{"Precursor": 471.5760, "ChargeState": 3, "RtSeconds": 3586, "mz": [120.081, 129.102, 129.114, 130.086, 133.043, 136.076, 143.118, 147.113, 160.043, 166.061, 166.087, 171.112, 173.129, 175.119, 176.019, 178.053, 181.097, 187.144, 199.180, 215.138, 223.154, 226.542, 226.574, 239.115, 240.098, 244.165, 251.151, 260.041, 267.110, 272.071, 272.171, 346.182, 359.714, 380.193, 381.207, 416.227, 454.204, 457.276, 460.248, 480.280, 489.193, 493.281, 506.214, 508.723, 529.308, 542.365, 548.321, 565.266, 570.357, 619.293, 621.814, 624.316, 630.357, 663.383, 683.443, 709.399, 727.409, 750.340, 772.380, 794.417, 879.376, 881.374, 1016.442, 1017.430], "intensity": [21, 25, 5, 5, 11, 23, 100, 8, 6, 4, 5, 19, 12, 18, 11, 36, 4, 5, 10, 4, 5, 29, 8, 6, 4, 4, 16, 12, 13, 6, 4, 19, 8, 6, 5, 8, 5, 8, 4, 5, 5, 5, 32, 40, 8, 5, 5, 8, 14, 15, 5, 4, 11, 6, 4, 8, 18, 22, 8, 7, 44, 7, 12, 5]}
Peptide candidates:
1. GLILHEMLC(+57.02)GNR	99%
Chemical formula: C59H101N19O17S2 | Calculated mass: 1411.7064 Da | Mass error: -0.2 ppm | Explained intensity: 51% | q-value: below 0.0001 | Protein: Diguanylate cyclase (GGDEF) domain-containing protein (Ferpe_0785, H9UBK9) | Protein's organism: Fervidobacterium pennivorans | Precursor neutral mass: 1411.706 Da | Order not fixed by the main ion series: G1-L2, G10-N11
Matched peaks:
175.119 y1
346.182 y3
506.214 y4
619.293 y5
750.340 y6
879.376 y7
1016.442 y8
508.723 y8^2
565.266 y9^2
621.814 y10^2
171.112 b2
663.383 b6
794.417 b7
489.193 y4-17
143.118 a2
223.154 int(LH-28)
239.115 int(HE-28)
251.151 int(LH)
267.110 int(HE)
380.193 int(LHE)
129.114 imm. R
133.043 imm. C(cam)
Apparently also in the isolation window: KGGTLILPTLSGPR/3 at m/z 470.62, with y2 272.171, y4 416.227, b5 457.276, y5 529.308, b6 570.357, y6 630.357, b7 683.443, y7 727.409

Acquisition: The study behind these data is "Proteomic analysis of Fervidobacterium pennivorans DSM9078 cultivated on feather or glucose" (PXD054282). Source species: Fervidobacterium pennivorans DSM 9078. Recorded for this sample: strain: DSM 9078; genome: CP003260. Protease: trypsin. Spectrometer: Orbitrap Exploris 480.